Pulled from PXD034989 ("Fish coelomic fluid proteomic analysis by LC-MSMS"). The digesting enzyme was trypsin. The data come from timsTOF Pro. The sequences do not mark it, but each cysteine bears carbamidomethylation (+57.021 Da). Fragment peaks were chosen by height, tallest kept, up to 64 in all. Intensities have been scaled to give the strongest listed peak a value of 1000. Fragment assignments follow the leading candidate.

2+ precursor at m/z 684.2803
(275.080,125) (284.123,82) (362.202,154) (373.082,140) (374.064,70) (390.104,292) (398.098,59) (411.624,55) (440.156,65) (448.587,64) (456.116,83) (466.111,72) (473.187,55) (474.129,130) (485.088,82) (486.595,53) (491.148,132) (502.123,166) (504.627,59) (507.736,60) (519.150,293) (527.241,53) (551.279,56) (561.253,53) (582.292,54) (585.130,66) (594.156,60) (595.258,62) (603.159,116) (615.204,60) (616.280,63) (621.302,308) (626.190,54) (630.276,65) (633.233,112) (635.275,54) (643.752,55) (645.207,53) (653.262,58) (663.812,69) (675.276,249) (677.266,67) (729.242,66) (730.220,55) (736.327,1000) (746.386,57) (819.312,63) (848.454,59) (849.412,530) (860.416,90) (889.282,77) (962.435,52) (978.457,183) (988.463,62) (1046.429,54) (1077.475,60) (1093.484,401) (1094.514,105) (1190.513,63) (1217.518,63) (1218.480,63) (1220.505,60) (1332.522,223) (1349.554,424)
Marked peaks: {"y3": 362.202, "y5": 621.302, "y6": 736.327, "y7": 849.412, "y8": 978.457, "y9": 1093.484, "b2": 275.080, "b3": 390.104, "b4": 519.150, "y10-NH3": 1190.513, "y10-H2O++": 595.258, "b3-NH3": 373.082, "b4-NH3": 502.123, "b5-NH3": 615.204, "b6-H2O": 729.242, "b7-H2O": 889.282, "prec-H2O++": 675.276, "internal DEID": 473.187}
Ranked matches:
* CNDEIDCVSQK 99%
Modifications: only the fixed ones | Chemical formula: C52H86N16O23S2 | Precursor error: -2.4 ppm | Bonds covered: 6 of 10 | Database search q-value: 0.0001 | Neutral mass: 1366.546 Da